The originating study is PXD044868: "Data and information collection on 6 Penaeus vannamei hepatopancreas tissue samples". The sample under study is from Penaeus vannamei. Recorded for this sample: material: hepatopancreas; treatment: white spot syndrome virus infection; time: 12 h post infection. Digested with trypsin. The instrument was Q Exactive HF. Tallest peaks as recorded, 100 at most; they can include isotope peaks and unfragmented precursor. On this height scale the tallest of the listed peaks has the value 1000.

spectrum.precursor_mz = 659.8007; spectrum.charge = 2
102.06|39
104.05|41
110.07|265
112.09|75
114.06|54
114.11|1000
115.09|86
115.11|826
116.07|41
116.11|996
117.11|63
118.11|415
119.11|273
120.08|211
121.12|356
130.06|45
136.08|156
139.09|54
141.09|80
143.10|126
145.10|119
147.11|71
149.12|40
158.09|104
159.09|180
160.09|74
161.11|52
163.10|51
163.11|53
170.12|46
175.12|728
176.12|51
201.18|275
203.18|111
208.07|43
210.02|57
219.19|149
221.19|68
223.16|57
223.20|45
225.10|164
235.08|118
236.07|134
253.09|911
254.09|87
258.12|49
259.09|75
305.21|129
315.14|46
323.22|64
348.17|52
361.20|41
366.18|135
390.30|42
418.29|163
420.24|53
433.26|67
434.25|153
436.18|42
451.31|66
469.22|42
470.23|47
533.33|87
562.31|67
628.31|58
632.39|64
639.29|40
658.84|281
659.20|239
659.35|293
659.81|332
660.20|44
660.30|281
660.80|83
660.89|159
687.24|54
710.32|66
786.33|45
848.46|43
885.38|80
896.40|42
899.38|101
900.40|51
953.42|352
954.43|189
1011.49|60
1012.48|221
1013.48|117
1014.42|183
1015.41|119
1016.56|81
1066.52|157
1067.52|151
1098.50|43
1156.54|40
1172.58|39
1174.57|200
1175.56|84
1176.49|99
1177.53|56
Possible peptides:
  DHIGWAWYDR	99%
Elemental formula: C62H79N17O16
Precursor mass error: -1.7 ppm
Intensity explained: 53%
Observed mass: 1317.587 Da
Marked peaks: {"175.12": "y1 +R", "639.29": "y4 +WYD", "710.32": "y5 +A", "896.40": "y6 +W", "953.42": "y7 +G", "1066.52": "y8 +I", "253.09": "b2 +DH", "366.18": "b3 +I", "158.09": "y1-NH3", "436.18": "y3-NH3", "235.08": "b2-H2O", "348.17": "b3-H2O", "225.10": "a2", "110.07": "imm H", "112.09": "imm R-NH3", "136.08": "imm Y", "159.09": "imm W", "114.11": "reporter ion", "115.11": "reporter ion", "116.11": "reporter ion", "117.11": "reporter ion", "118.11": "reporter ion", "119.11": "reporter ion", "121.12": "reporter ion", "176.12": "y1 M+1", "954.43": "y7 M+1", "1067.52": "y8 M+1"}